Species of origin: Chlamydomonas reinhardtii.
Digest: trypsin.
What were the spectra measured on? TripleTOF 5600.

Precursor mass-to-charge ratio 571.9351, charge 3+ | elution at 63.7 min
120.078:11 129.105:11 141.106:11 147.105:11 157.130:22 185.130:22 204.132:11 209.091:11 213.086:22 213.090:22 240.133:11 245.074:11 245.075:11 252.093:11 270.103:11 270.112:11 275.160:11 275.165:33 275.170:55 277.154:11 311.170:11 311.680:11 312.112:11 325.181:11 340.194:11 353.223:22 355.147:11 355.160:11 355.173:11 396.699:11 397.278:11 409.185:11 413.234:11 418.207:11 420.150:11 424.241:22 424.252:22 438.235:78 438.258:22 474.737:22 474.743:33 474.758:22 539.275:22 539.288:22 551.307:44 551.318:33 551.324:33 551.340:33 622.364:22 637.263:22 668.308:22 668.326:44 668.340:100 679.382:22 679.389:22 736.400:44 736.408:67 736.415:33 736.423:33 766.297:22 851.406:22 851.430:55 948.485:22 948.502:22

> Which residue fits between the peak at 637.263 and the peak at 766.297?
Between the peaks lies a gap of 129.034, matching glutamate (E), for which the residue mass is 129.043.

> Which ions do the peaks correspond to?
185.130 [b2], 204.132 [y2], 275.170 [y3], 311.680 [y6^2], 325.181 [b4-H3PO4], 340.194 [y7^2], 424.252 [b5-H3PO4], 438.235 [y4], 474.743 [y10^2], 539.275 [prec-H3PO4^3], 539.288 [b6-H3PO4], 551.318 [y5], 622.364 [y6], 637.263 [b6], 668.326 [b7-H3PO4], 679.382 [y7], 736.400 [y8], 766.297 [b7], 851.430 [y9], 948.485 [y10]

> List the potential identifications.
ALAS(+79.97)VDEPDGGALYAGK
ID confidence: 99%
Could also be: -